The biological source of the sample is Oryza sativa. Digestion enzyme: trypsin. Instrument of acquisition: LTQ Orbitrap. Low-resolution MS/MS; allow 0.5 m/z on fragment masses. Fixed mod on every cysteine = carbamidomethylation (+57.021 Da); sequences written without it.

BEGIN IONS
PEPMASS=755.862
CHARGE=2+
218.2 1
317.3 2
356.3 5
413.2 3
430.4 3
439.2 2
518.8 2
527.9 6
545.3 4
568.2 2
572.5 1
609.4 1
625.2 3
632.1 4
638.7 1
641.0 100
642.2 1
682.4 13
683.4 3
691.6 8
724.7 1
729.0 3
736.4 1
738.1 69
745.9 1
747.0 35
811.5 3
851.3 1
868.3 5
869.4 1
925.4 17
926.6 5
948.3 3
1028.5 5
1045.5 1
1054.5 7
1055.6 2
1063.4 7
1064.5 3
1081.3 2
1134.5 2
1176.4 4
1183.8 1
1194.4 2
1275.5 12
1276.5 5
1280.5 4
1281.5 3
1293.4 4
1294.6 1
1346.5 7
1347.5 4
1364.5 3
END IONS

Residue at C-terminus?
Lysine, symbol K.

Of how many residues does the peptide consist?
Length: 13 residues.

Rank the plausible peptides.
#1 ETPEEGWHDLVAK: 99%

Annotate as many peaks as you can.
* 413.2 = y4-NH3
* 430.4 = y4
* 527.9 = y9++
* 545.3 = y5
* 568.2 = b5-H2O
* 625.2 = b6-H2O
* 641.0 = y11++
* 682.4 = y6
* 683.4 = y6 13C
* 691.6 = y12++
* 747.0 = prec-H2O++
* 811.5 = b7-H2O
* 868.3 = y7
* 869.4 = y7 13C
* 925.4 = y8
* 926.6 = y8 13C
* 948.3 = b8-H2O
* 1054.5 = y9
* 1055.6 = y9 13C
* 1063.4 = b9-H2O
* 1064.5 = b9-H2O 13C
* 1176.4 = b10-H2O
* 1275.5 = b11-H2O
* 1276.5 = b11-H2O 13C
* 1280.5 = y11
* 1281.5 = y11 13C
* 1293.4 = b11
* 1294.6 = b11 13C
* 1346.5 = b12-H2O
* 1347.5 = b12-H2O 13C
* 1364.5 = b12

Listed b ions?
b11 and b12.

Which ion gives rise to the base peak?
The signal at m/z 641.0 is annotated y11++: the last 11 residues (PEEGWHDLVAK), charge 2+.

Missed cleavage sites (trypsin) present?
No site was missed.